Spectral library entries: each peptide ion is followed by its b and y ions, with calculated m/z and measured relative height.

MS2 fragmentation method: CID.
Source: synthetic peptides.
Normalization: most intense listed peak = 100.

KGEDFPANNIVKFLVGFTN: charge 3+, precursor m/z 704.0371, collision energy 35
234.108	6	y2
430.193	2	b4
438.198	10	y4
487.222	6	b9 2+
512.795	2	y9 2+
537.267	9	y5
543.764	12	b10 2+
569.337	2	y10 2+
577.262	4	b5
593.299	5	b11 2+
626.358	3	y11 2+
650.351	2	y6
657.346	5	b12 2+
674.314	1	b6
683.380	3	y12 2+
730.880	2	b13 2+
745.352	2	b7
787.422	33	b14 2+
797.419	7	y7
836.956	100	b15 2+
840.959	1	y15 2+
859.394	3	b8
865.467	15	b16 2+
925.514	6	y8
939.001	75	b17 2+
973.437	6	b9
989.525	55	b18 2+
991.505	3	y18 2+
1024.583	10	y9
1086.521	3	b10
1185.590	5	b11

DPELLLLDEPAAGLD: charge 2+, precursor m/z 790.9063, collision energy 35
247.129	5	y2
304.150	7	y3
342.130	7	b3
375.187	5	y4
455.214	12	b4
543.277	79	y6
568.298	33	b5
672.320	30	y7
681.382	100	b6
794.466	9	b7
900.431	74	y9
909.493	37	b8
1013.515	26	y10
1038.535	53	b9
1126.599	9	y11
1206.625	19	b11
1239.683	5	y12
1277.662	42	b12
1334.684	63	b13

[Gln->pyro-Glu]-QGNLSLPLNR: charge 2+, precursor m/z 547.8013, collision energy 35
175.119	2	y1
283.104	5	b3
289.162	2	y2
396.188	19	b4
402.246	2	y3
483.220	14	b5
492.285	2	y9 2+
499.299	100	y4
596.304	14	b6
612.383	24	y5
693.357	1	b7
699.415	13	y6
806.441	2	b8
920.484	2	b9

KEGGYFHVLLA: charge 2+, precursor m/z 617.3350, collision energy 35
203.139	2	y2
316.223	1	y3
410.193	10	b7 2+
460.255	27	y8 2+
516.269	70	b9 2+
535.251	3	b5
552.350	3	y5
553.287	2	y10 2+
572.811	100	b10 2+
682.320	3	b6
699.419	2	y6
819.378	20	b7
918.447	12	b8
919.504	5	y8
976.525	2	y9
1031.531	7	b9
1105.568	4	y10

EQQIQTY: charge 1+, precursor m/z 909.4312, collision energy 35
386.167	17	b3
411.187	17	y3
499.251	39	b4
524.271	9	y4
627.310	44	b5
652.330	19	y5
728.357	100	b6
780.389	4	y6

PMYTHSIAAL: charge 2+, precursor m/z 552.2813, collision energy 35
203.139	8	y2
229.101	6	b2
274.176	5	y3
359.155	3	b6 2+
387.260	2	y4
392.164	3	b3
415.697	7	b7 2+
438.235	3	y8 2+
451.215	53	b8 2+
474.292	5	y5
486.734	100	b9 2+
503.755	2	y9 2+
611.351	2	y6
630.270	5	b5
712.399	3	y7
717.302	4	b6
830.387	13	b7
875.462	13	y8
901.424	16	b8
972.461	13	b9
1006.503	2	y9

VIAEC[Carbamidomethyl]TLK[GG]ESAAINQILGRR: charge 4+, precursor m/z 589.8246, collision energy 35
213.160	2	b2
520.820	2	y9 2+
523.966	3	y13 3+
556.338	1	y10 2+
599.854	2	y11 2+
648.686	4	y16 3+
664.376	5	y12 2+
691.701	3	y17 3+
715.380	100	y18 3+
753.074	6	y19 3+
785.445	2	y13 2+

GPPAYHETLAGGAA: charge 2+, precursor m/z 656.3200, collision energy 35
275.135	5	y4
346.172	6	y5
459.256	4	y6
483.738	2	b9 2+
486.235	4	b5
495.238	1	y10 2+
519.256	4	b10 2+
530.757	2	y11 2+
547.767	5	b11 2+
560.304	5	y7
576.278	18	b12 2+
579.283	3	y12 2+
611.796	100	b13 2+
623.294	8	b6
627.809	2	y13 2+
689.346	2	y8
752.336	4	b7
826.405	6	y9
853.384	6	b8
966.468	18	b9
989.469	3	y10
1037.505	22	b10
1060.506	2	y11
1094.526	6	b11
1151.548	4	b12
1157.559	7	y12

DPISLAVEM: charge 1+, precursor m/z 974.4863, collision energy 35
326.171	2	b3
413.203	2	b4
526.287	5	b5
562.291	3	y5
597.324	55	b6
649.323	5	y6
696.393	100	b7
825.435	87	b8

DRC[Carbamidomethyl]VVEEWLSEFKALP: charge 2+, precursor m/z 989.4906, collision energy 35
531.234	2	b4
630.303	3	b5
702.317	1	b11 2+
724.377	3	y12 2+
759.345	5	b6
775.851	2	b12 2+
791.430	2	y7
839.898	4	b13 2+
875.417	24	b14 2+
888.388	8	b7
931.959	100	b15 2+
1074.467	8	b8
1187.551	16	b9
1219.636	2	y10
1274.583	4	b10
1403.626	10	b11
1550.694	9	b12
1678.789	1	b13

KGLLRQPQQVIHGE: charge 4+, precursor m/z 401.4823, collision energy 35
148.060	2	y1
228.116	2	y4 2+
277.650	7	y5 2+
284.700	3	b5 2+
299.208	15	b3
307.859	49	b8 3+
341.680	17	y6 2+
342.141	7	y3
348.729	24	b6 2+
350.545	68	b9 3+
383.568	47	b10 3+
405.709	29	y7 2+
454.235	4	y8 2+
455.225	100	y4
461.285	56	b8 2+
466.949	2	b12 3+
485.956	4	b13 3+
492.276	4	y13 3+
518.265	2	y9 2+
525.314	92	b9 2+
554.293	43	y5
574.849	4	b10 2+
682.352	26	y6